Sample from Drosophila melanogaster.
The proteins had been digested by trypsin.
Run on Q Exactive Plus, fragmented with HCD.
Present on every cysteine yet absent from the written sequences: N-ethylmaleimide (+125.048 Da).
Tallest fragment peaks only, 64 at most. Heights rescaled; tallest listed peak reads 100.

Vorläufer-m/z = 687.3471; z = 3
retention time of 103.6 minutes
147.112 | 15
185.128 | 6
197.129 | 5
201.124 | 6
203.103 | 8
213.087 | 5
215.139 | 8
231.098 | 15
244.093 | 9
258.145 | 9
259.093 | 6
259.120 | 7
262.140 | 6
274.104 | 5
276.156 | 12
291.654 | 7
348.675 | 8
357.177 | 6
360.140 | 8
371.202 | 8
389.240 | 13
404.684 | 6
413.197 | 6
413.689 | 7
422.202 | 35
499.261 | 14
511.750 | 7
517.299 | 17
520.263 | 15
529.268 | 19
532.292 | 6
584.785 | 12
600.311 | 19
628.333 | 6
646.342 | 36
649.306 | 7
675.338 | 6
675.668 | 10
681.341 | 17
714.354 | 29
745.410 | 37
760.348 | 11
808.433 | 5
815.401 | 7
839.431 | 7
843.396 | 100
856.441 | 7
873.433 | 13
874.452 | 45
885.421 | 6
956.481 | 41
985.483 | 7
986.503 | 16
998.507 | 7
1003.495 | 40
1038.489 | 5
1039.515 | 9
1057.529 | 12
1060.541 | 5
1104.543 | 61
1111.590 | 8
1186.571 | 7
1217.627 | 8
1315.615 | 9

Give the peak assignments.
147.112,y_1 +K
276.156,y_2 +E
389.240,y_3 +L
517.299,y_4 +Q
646.342,y_5 +E
745.410,y_6 +V
874.452,y_7 +E
1003.495,y_8 +E
1104.543,y_9 +T
1217.627,y_10 +L
371.202,b_3 +RVD
499.261,b_4 +Q
600.311,b_5 +T
714.354,b_6 +N
843.396,b_7 +E
422.202,b_7++
956.481,b_8 +L
1057.529,b_9 +T
529.268,b_9++
1186.571,b_10 +E
1315.615,b_11 +E
258.145,y_2-H2O
628.333,y_5-H2O
856.441,y_7-H2O
985.483,y_8-H2O
291.654,b_5-H2O++
348.675,b_6-H2O++
413.197,b_7-H2O++
413.689,b_7-NH3++
1039.515,b_9-H2O
520.263,b_9-H2O++
584.785,b_10-H2O++
649.306,b_11-H2O++
815.401,a_7
681.341,precursor-H2O+++
197.129,LT-H2O internal
203.103,TE-CO internal
213.087,TE-H2O internal
215.139,LT internal
231.098,TE internal
244.093,DQ internal
259.093,EE internal
357.177,NEL internal
360.140,TEE internal

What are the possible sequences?
RVDQTNELTEEVEQLEK, 99%

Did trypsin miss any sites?
Cleavage was missed after R1, for a total of 1.